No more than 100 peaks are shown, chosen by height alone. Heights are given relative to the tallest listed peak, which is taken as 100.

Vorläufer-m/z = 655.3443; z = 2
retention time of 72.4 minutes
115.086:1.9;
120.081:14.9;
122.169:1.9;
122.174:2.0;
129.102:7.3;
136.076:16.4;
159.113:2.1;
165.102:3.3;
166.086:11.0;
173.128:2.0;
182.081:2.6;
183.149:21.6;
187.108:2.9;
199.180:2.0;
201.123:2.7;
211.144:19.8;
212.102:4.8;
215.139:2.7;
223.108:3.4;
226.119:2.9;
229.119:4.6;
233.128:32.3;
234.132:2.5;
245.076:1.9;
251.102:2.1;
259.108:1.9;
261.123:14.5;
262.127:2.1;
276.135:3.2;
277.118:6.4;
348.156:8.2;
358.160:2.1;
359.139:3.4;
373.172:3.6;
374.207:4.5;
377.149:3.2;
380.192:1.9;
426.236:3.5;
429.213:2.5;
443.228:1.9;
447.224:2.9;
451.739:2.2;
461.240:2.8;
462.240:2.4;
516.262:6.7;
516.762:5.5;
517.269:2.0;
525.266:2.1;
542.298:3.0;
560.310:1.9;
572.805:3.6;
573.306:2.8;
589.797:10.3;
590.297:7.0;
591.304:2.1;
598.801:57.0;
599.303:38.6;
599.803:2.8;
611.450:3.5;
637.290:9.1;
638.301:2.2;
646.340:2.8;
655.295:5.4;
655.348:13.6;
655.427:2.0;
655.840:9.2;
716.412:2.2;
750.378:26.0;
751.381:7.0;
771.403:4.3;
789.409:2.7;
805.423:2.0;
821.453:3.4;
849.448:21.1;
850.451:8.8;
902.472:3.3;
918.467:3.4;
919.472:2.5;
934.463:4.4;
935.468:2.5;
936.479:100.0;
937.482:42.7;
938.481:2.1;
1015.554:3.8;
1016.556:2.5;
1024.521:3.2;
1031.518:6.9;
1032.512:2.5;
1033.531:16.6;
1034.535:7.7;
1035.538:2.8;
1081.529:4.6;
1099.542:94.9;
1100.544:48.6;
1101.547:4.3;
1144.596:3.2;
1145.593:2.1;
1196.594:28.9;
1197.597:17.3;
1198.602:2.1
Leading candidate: LPYSVIRGEEF 0.99
Modifications: none
Formula: C61H92N14O18
Theoretical neutral mass: 1308.6714 Da
Share of listed intensity explained: 80%
Backbone bonds with an ion: 8 of 10
Protein's organism: Homo sapiens
Precursor neutral mass: 1308.674 Da
Order not shown by the fragments: R7-E9
Fragment ions: 936.479 [y8] | 1099.542 [y9] | 598.801 [y10 2+] | 1100.544 [y9 iso1] | 937.482 [y8 iso1] | 599.303 [y10 2+ iso1] | 233.128 [int(PY-CO)] | 1196.594 [y10] | 750.378 [y6] | 183.149 [a2] | 849.448 [y7] | 211.144 [b2] | 1197.597 [y10 iso1] | 136.076 [imm(Y)] | 120.081 [imm(F)] | 261.123 [int(PY)] | 166.086 [y1] | 589.797 [y10-H2O 2+] | 637.290 [y5] | 850.451 [y7 iso1] | 348.156 [int(PYS)] | 590.297 [y10-H2O 2+ iso1] | 751.381 [y6 iso1] | 277.118 [y2-H2O] | 1081.529 [y9-H2O] | 374.207 [b3] | 1101.547 [y9 iso2] | 1015.554 [b9] | 572.805 [b10 2+] | 223.108 [int(YS-CO)] | 918.467 [y8-H2O] | 1144.596 [b10] | 542.298 [b5-H2O] | 187.108 [int(SV)] | 447.224 [int(PYSV)] | 646.340 [p-H2O 2+] | 599.803 [y10 2+ iso2] | 461.240 [b4] | 573.306 [b10 2+ iso1] | 919.472 [y8-H2O iso1] | 234.132 [int(PY-CO) iso1] | 1016.556 [b9 iso1] | 716.412 [int(PYSVIR)] | 1145.593 [b10 iso1] | 251.102 [int(YS)] | 938.481 [y8 iso2] | 1198.602 [y10 iso2] | 159.113 [int(SV-CO)] | 262.127 [int(PY) iso1] | 560.310 [b5] | 443.228 [b4-H2O]

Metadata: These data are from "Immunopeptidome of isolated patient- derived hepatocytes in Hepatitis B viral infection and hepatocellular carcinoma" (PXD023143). The analysed material came from Homo sapiens. Sample details: extract: HLA-I bound peptides (immunoprecipitation). The peptides were measured without protease digestion. Tandem mass spectra were obtained on Orbitrap Fusion Lumos by means of HCD fragmentation.